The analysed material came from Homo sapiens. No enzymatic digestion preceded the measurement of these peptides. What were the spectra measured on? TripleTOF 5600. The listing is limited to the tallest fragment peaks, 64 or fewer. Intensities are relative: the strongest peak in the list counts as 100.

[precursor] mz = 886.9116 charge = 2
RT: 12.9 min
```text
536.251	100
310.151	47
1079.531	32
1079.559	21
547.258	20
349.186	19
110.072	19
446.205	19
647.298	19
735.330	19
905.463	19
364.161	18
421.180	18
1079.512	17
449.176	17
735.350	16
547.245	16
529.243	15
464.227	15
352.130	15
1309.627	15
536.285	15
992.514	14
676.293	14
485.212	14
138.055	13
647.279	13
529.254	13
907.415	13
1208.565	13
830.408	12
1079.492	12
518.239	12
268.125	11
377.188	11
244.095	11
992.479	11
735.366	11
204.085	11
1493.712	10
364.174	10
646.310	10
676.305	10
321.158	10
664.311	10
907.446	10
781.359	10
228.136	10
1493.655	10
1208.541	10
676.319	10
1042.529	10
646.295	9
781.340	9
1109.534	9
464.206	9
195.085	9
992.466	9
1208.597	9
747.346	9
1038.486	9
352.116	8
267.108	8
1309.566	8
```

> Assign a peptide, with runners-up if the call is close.
1. (-17.03)-QPAPSTESSGLAQPEHGP: 99%

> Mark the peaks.
110.072 [Imm-H], 310.151 [y3], 377.188 [b4], 421.180 [y4-H2O], 446.205 [b5-H2O], 464.206 [b5], 518.239 [y5-H2O], 536.251 [y5], 547.245 [b6-H2O], 646.295 [y6-H2O], 646.310 [y13-H2O++], 647.279 [y6-NH3], 664.311 [y6], 676.293 [b7-H2O], 735.350 [y7], 747.346 [y15++], 781.340 [b8], 830.408 [y8-H2O], 905.463 [y9], 992.479 [y10], 1038.486 [b11], 1079.512 [y11], 1109.534 [b12], 1208.565 [y12], 1309.627 [y13], 1493.712 [y15]